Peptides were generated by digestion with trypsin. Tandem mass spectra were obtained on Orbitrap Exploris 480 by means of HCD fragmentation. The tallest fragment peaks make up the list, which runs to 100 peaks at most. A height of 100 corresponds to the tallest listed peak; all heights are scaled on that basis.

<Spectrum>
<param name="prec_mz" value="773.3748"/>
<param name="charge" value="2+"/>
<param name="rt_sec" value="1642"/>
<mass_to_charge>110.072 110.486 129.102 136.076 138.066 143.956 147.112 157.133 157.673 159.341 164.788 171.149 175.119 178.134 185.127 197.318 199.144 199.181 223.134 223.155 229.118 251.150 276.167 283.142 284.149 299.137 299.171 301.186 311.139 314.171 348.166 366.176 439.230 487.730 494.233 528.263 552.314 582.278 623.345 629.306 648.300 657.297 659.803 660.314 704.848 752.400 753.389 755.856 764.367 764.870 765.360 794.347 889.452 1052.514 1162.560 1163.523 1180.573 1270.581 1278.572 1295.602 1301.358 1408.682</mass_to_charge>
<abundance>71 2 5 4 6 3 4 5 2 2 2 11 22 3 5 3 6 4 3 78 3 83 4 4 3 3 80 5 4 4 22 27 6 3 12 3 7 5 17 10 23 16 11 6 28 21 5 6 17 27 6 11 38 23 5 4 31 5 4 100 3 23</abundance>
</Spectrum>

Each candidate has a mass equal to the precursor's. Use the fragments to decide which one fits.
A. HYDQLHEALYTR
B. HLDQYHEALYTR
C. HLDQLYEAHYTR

Answer B: HLDQYHEALYTR. b and y ions matched to peaks: 12 for A, 18 for B and 13 for C.

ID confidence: firm, 99%
Ions assigned:
Imm-H: 110.072
Imm-Y: 136.076
int(AL-CO): 157.133
y1: 175.119
int(AL): 185.127
a2: 223.155
int(LD): 229.118
b2: 251.150
y2: 276.167
int(EAL): 314.171
b3-H2O: 348.166
b3: 366.176
y3: 439.230
b4: 494.233
y4: 552.314
y9-NH3^2: 582.278
y5: 623.345
a5: 629.306
y10^2: 648.300
b5: 657.297
y11^2: 704.848
y6: 752.400
prec-H2O^2: 764.367
prec-NH3^2: 764.870
y7: 889.452
y8: 1052.514
y9-H2O: 1162.560
y9: 1180.573
b10: 1270.581
y10-NH3: 1278.572
y10: 1295.602
y11: 1408.682